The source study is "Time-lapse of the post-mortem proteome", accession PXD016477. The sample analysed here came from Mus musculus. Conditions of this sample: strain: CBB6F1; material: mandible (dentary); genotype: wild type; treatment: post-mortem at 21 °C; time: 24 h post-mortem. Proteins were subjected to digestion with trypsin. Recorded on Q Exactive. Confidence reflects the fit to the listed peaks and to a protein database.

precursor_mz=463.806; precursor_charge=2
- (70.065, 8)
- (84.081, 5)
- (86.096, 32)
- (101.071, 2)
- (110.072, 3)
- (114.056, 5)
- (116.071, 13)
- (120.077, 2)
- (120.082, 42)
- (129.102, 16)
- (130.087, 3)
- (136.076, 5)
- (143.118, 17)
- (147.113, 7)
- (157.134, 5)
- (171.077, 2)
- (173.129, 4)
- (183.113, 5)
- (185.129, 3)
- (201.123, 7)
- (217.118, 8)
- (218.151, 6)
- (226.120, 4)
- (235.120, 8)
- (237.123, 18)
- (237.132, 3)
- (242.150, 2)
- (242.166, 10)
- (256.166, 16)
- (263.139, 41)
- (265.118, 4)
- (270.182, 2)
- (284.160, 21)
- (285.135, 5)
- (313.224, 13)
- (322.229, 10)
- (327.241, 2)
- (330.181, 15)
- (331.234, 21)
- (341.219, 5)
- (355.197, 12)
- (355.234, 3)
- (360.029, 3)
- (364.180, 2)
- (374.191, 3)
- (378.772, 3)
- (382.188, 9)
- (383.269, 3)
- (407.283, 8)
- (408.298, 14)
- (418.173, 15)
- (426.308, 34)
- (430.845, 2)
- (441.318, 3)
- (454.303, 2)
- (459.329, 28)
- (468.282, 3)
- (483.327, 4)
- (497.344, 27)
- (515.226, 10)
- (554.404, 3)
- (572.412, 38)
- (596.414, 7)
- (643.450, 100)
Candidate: [Acetyl]-AGIAIKLAK
Chance of being right: 99%
Calculated mass: 925.5961 Da
Intensity explained: 55%
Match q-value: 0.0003
Protein: Calpain-2 catalytic subunit (Capn2, O08529)
Neutral mass: 925.597 Da
Peak annotations: [(84.081, "imm K-NH3"), (86.096, "imm L/I"), (114.056, "b1"), (129.102, "y1-H2O"), (130.087, "y1-NH3"), (147.113, "y1"), (157.134, "internal IA-CO"), (171.077, "b2"), (185.129, "internal IA"), (201.123, "y2-NH3"), (218.151, "y2"), (242.150, "internal GIA"), (256.166, "a3"), (284.160, "b3"), (313.224, "y3-H2O"), (322.229, "y6++"), (331.234, "y3"), (355.197, "b4"), (355.234, "b7++"), (378.772, "y7++"), (407.283, "y8++"), (426.308, "internal IAIK"), (441.318, "y4-H2O"), (459.329, "y4"), (468.282, "b5"), (572.412, "y5"), (643.450, "y6")]